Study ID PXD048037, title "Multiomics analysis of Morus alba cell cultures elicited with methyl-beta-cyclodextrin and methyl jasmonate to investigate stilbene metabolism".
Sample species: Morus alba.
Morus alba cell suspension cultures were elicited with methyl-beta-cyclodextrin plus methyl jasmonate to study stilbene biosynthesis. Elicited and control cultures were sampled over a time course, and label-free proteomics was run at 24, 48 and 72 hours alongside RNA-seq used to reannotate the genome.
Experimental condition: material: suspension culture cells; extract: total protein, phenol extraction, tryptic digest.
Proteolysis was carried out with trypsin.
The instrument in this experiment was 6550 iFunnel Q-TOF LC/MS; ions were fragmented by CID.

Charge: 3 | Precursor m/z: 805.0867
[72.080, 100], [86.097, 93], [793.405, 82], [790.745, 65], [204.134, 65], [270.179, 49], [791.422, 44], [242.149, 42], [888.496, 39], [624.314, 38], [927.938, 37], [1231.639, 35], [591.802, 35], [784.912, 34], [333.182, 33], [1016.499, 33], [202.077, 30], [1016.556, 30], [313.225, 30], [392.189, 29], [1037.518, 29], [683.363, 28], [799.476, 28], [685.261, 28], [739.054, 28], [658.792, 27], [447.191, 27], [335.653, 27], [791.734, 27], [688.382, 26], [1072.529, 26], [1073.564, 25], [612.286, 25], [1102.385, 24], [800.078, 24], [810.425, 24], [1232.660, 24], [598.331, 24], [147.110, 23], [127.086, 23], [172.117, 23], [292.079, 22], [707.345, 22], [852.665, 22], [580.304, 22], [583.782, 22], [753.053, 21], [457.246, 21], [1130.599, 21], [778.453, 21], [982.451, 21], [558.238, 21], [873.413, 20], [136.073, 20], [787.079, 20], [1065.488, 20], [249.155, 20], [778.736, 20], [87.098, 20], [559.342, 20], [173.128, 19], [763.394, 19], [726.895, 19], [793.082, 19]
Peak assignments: 147.110: y1 +K, 204.134: y2 +G, 559.342: y5 +LLE, 688.382: y6 +E, 888.496: y8 +SL, 1016.556: y10 +GA, 1073.564: y11 +G, 1130.599: y12 +G, 1231.639: y13 +T, 784.912: y16++ +HIS, 1072.529: y21++, 753.053: y22+++ +L, 270.179: b3 +VGL, 591.802: b11++, 927.938: b19++, 242.149: internal GLA, 72.080: imm(V), 86.097: imm(L/I), 87.098: imm(L/I) M+1
Suggested sequence: VGLADK(carb)MSHISTGGGASLELLEGK, probability 0.80
Observed mass: 2412.238 Da